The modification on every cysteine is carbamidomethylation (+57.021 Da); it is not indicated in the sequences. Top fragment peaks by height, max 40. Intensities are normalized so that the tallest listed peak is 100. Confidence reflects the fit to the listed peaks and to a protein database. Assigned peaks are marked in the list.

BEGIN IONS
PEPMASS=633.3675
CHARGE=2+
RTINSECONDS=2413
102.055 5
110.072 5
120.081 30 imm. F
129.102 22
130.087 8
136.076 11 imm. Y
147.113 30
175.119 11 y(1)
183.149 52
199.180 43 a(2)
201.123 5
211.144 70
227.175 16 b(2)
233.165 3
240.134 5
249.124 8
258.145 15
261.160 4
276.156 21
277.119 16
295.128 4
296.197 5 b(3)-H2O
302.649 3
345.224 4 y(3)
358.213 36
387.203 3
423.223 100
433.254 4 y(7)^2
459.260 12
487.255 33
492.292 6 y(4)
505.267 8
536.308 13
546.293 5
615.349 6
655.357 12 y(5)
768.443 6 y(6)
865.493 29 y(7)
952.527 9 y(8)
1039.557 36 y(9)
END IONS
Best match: LLSSPLYFGLR [0.99]
Modified residues: none; Molecular formula: C61H96N14O15; Explained intensity: 31%; Source protein: Malic enzyme (EmuJ_001145700, A0A068YNF1); Residues: 266-276; Observed mass: 1264.720 Da; Stretches of unproven order: G9-L10

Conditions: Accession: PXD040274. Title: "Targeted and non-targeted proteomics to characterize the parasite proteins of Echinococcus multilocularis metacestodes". Organism of origin: Echinococcus multilocularis. The sample: material: metacestode vesicle tissue; method: nanoLC C18, Q Exactive, data-dependent label-free. Protein cleavage by trypsin. Fragmentation used: HCD.